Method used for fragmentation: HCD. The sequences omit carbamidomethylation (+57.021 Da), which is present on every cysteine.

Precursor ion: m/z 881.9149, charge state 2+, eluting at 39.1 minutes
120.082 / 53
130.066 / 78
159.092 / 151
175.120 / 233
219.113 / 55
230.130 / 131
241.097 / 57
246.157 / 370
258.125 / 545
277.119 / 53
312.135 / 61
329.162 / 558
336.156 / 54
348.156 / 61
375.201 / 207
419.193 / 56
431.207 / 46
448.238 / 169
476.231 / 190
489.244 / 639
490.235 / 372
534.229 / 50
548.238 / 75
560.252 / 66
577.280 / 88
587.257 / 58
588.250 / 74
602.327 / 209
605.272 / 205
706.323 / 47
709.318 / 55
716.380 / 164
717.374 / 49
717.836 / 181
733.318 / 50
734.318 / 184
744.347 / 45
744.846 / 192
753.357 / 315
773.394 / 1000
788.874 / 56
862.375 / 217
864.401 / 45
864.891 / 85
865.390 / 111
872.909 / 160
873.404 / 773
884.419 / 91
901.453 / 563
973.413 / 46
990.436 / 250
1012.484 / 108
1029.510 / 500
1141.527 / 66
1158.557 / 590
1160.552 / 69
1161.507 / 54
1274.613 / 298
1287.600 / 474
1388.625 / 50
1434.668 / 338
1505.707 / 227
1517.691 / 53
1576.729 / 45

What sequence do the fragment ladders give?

From precursor m/z 881.9149 and charge 2+, the neutral mass comes to 1761.815 Da.

Take water plus a proton (19.018) as the start and read the y series from the C-terminus:
y1 175.120: +156.102 = R
y2 246.157: +71.037 = A
y3 375.201: +129.044 = E
y4 489.244: +114.043 = N
y5 602.327: +113.083 = L/I
y7 773.394: +171.067 = maybe G + N; order not shown
y8 901.453: +128.059 = Q
y9 1029.510: +128.057 = Q
y10 1158.557: +129.047 = E
y11 1287.600: +129.043 = E
y12 1434.668: +147.068 = F
y13 1505.707: +71.039 = A
y14 1576.729: +71.022 = A
The whole peptide (MH+) lies 186.09 above the last y ion, matching W

b ladder from the N-terminus, baseline proton = 1.007:
b2 258.125: +257.118 = maybe A + W, or E + K, or E + Q; order not shown
b3 329.162: +71.037 = A
b4 476.231: +147.069 = F
b5 605.272: +129.041 = E
b6 734.318: +129.046 = E
b7 862.375: +128.057 = Q
b8 990.436: +128.061 = Q
b10 1161.507: +171.071 = maybe G + N; order not shown
b12 1388.625: +227.118 = maybe L/I + N, or Q + V; order not shown
(MH+ - H2O) less the final b ion: 356.19 = an unresolved gap

Combined: WAAFEEQQ(171.071 Da)LNEAR. These steps give only the mass of each gap. L stands for leucine or isoleucine, which have the same mass.

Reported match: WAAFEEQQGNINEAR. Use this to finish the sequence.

The gap of 171.071 is GN, calculated 171.064.
The peptide's calculated mass is 1761.807 Da.

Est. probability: 0.99
Peaks accounted for: y(1) at 175.120 | y(2) at 246.157 | y(3) at 375.201 | y(4) at 489.244 | y(5) at 602.327 | y(7) at 773.394 | y(8) at 901.453 | y(9) at 1029.510 | y(10) at 1158.557 | y(11) at 1287.600 | y(12) at 1434.668 | y(12)(2+) at 717.836 | y(13) at 1505.707 | y(13)(2+) at 753.357 | y(14) at 1576.729 | y(14)(2+) at 788.874 | b(2) at 258.125 | b(3) at 329.162 | b(4) at 476.231 | b(5) at 605.272 | b(6) at 734.318 | b(7) at 862.375 | b(8) at 990.436 | b(10) at 1161.507 | b(12) at 1388.625 | y(8)-NH3 at 884.419 | y(9)-NH3 at 1012.484 | y(10)-NH3 at 1141.527 | y(12)-NH3(2+) at 709.318 | y(13)-H2O(2+) at 744.347 | y(13)-NH3(2+) at 744.846 | b(8)-NH3 at 973.413 | a(2) at 230.130 | a(4) at 448.238 | a(5) at 577.280 | a(6) at 706.323 | p-H2O(2+) at 872.909 | p-NH3(2+) at 873.404 | int. AF at 219.113 | int. FE at 277.119 | int. AFE at 348.156 | int. AAFE at 419.193 | immonium F at 120.082 | immonium W at 159.092